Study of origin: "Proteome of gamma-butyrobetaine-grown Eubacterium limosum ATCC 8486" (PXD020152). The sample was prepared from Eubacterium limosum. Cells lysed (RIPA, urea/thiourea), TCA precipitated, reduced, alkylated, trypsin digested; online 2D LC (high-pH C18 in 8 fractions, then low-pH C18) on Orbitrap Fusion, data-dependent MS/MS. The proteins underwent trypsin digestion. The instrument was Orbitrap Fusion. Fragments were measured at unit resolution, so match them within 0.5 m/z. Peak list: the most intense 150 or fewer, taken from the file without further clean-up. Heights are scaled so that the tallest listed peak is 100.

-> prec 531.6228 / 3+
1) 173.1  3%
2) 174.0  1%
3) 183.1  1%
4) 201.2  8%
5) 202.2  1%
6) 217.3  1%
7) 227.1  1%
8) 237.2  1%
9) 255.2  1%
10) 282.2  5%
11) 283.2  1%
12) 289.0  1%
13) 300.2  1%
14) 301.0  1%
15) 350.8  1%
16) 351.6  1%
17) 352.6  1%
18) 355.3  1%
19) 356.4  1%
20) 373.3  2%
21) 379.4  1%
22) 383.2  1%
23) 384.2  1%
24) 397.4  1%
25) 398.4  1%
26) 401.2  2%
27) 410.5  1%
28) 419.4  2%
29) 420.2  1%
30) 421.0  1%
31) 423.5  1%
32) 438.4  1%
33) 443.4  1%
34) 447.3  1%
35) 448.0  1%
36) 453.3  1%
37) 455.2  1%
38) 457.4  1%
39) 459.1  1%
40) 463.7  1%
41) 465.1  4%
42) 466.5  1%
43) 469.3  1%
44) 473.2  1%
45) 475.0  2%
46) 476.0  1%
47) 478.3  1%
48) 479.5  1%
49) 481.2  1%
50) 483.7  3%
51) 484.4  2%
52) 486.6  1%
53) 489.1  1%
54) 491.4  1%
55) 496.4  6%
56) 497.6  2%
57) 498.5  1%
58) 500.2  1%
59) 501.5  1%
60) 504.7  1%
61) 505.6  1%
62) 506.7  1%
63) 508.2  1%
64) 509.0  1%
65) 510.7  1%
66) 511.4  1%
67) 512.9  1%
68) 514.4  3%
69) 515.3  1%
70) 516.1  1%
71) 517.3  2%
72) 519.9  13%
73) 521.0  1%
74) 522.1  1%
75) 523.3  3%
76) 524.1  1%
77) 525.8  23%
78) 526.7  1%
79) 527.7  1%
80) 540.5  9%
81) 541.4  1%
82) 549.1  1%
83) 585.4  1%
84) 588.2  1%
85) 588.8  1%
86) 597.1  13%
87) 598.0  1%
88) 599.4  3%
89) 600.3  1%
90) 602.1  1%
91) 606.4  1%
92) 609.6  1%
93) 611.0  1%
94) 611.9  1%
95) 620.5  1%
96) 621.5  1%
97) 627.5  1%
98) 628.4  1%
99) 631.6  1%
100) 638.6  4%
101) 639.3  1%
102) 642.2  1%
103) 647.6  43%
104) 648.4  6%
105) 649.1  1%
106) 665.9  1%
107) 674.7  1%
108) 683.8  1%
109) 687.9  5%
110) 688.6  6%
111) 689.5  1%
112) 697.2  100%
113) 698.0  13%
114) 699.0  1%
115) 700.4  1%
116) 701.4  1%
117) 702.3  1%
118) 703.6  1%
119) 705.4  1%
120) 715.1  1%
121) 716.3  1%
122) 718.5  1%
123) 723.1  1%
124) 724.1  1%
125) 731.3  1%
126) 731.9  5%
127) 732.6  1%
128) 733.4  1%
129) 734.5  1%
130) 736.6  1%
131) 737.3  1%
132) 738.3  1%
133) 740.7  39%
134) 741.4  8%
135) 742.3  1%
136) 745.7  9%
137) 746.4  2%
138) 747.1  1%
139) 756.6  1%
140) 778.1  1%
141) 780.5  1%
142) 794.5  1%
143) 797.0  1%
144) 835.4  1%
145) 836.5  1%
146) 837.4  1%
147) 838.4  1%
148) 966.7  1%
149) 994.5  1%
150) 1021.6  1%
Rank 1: LSVTLIEHTPEPEK
Probability: 0.99
Mods: none; Chemical formula: C71H117N17O24; Share of listed intensity explained: 68%; Bonds covered: 7 of 13; Species: Eubacterium limosum; Observed mass: 1591.847 Da; Residues whose order the peaks leave open: E7-T9, P10-K14
Fragment assignments: a2 (173.1) | b2 (201.2) | b3-H2O (282.2) | y12(3+) (465.1) | y8(2+) (483.7) | b5-H2O (496.4) | b5-H2O 13C (497.6) | b5 (514.4) | b5 13C (515.3) | p-H2O(3+) (525.8) | y9(2+) (540.5) | y10(2+) (597.1) | y5 (599.4) | y5 13C (600.3) | y11-H2O(2+) (638.6) | y11(2+) (647.6) | y12-H2O(2+) (687.9) | y12(2+) (697.2) | y13(2+) (740.7)